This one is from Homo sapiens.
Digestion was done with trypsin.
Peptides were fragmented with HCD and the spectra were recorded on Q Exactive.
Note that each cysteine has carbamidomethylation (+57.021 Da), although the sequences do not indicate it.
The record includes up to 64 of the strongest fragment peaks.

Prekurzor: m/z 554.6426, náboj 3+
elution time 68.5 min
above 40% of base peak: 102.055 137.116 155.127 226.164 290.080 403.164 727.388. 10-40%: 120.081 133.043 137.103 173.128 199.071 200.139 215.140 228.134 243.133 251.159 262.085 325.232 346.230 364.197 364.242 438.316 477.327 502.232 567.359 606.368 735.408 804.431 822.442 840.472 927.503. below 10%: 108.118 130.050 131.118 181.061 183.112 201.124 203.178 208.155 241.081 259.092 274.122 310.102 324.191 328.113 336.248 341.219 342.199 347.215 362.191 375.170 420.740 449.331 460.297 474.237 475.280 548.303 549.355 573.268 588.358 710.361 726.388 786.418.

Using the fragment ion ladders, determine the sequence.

The precursor is at m/z 554.6426, its charge is 3+, and its neutral mass is 1660.906 Da.

Beginning at water plus a proton (19.018), read the y ions from the C-terminus:
y1 155.127: +136.109 = K(+8.01)
y2 226.164: +71.037 = A
y3 325.232: +99.068 = V
y4 438.316: +113.084 = L/I
y5 567.359: +129.043 = E
y6 727.388: +160.029 = C(+57.02)
y7 840.472: +113.084 = L/I
y8 927.503: +87.031 = S
Gap between the last y ion and the whole peptide (MH+): 734.41 = a stretch that the mass alone does not identify

b ladder from the N-terminus, baseline proton = 1.007:
b2 251.159: +250.152 = possibly H + L/I (order not shown)
b3 364.242: +113.083 = L/I
b4 477.327: +113.085 = L/I
b5 606.368: +129.041 = E
b6 735.408: +129.040 = E
b7 822.442: +87.034 = S

Result: (250.152 Da)LLEESLCELVAK(+8), incomplete where a mass is shown. Any L could be I.

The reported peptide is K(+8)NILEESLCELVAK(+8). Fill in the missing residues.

The gap of 250.152 is K(+8)N, calculated 250.152.
Calculated mass 1660.904 Da; observed 1660.906 Da.

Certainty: 99%
Explained peaks: 727.39: y6, 403.16: int LCE, 226.16: y2, 137.12: y1-H2O, 290.08: int CE, 102.06: Imm-E, 155.13: y1, 567.36: y5, 133.04: Imm-C(cam), 325.23: y3, 477.33: b4, 438.32: y4, 364.24: b3, 606.37: b5, 822.44: b7, 173.13: int SL-CO, 804.43: b7-H2O, 243.13: int LE, 200.14: int NI-CO, 502.23: int CELV, 735.41: b6, 840.47: y7, 262.09: int CE-CO, 215.14: int LE-CO, 228.13: int NI, 927.50: y8, 364.20: y6++, 346.23: b3-H2O, 251.16: b2, 241.08: int EE-H2O, 341.22: int NIL, 274.12: int LC, 208.16: y2-H2O, 201.12: int SL, 259.09: int EE, 449.33: a4, 710.36: y6-NH3, 342.20: int ELV, 460.30: b4-NH3, 420.74: y7++, 336.25: a3, 347.22: b3-NH3, 588.36: b5-H2O, 183.11: int SL-H2O, 324.19: int ELV-H2O